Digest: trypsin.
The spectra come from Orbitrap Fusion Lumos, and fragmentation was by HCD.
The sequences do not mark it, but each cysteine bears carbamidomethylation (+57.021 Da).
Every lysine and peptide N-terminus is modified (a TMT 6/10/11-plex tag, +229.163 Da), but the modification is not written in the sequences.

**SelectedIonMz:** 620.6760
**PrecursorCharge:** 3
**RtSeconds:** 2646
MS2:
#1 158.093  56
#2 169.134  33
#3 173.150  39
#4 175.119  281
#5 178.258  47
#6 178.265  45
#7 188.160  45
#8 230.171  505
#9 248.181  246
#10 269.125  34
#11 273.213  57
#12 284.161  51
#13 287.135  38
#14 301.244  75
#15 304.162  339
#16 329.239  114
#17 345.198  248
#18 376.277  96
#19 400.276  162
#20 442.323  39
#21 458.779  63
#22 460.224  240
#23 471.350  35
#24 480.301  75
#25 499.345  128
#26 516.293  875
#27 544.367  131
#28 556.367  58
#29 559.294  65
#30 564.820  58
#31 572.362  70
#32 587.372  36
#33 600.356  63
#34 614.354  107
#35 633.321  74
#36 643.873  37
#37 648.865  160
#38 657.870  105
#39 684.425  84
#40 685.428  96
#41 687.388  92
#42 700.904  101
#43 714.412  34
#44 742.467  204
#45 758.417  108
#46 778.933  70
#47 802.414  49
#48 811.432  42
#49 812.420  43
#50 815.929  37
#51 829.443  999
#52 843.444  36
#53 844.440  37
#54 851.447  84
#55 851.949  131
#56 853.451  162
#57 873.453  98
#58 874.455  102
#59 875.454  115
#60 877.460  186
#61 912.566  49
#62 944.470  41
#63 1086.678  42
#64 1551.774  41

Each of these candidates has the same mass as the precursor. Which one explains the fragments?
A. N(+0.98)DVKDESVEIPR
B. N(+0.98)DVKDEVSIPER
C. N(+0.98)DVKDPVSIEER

The answer is C, N(+0.98)DVKDPVSIEER. Ion types: b and y; matched: 11 for A, 13 for B and 17 for C.

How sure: 0.99
Peak labels: 158.093 -> y1-NH3, 175.119 -> y1, 230.171 -> tag ion, 284.161 -> int(PVS), 287.135 -> y2-NH3, 304.162 -> y2, 345.198 -> b1, 458.779 -> b4++, 460.224 -> b2, 516.293 -> b5++, 559.294 -> b3, 564.820 -> b6++, 572.362 -> int(DVK), 614.354 -> b7++, 633.321 -> y5, 648.865 -> b8-H2O++, 657.870 -> b8++, 687.388 -> int(DVKD), 700.904 -> y10++, 714.412 -> b9++, 758.417 -> y11++, 778.933 -> b10++, 811.432 -> y7-H2O, 812.420 -> y7-NH3, 829.443 -> y7, 944.470 -> y8